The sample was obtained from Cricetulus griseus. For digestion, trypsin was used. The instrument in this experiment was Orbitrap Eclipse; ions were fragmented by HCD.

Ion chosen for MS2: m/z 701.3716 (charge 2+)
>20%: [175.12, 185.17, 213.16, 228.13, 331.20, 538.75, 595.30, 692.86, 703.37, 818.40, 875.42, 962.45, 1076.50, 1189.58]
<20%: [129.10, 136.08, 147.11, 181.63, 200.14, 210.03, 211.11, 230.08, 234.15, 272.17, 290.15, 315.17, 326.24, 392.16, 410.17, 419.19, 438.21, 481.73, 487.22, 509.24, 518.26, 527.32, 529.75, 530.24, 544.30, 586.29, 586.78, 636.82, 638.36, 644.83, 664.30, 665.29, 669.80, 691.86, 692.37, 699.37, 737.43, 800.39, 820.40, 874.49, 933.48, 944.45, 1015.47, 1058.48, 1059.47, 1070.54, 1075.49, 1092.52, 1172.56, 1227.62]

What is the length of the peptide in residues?
Residues: 13.

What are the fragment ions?
595.30: y11^2
213.16: b2
1076.50: y10
185.17: a2
703.37: y6
962.45: y9
538.75: y10^2
1189.58: y11
875.42: y8
175.12: y1
818.40: y7
228.13: int(IN)
692.86: precursor-NH3^2
692.37: precursor-H2O^2
644.83: y12^2
290.15: y2
586.78: y11-NH3^2
481.73: y9^2
1059.47: y10-NH3
586.29: y11-H2O^2
326.24: b3
518.26: y4
419.19: y3
1172.56: y11-NH3
530.24: y10-NH3^2
1058.48: y10-H2O
200.14: int(IN-CO)
315.17: int(INS)
529.75: y10-H2O^2
1227.62: b12
438.21: y8^2
527.32: b5
944.45: y9-H2O
699.37: b7
800.39: y7-H2O

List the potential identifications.
LVINSGN(deam)GKVEDR [99%]

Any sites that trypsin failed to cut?
1 (after K9).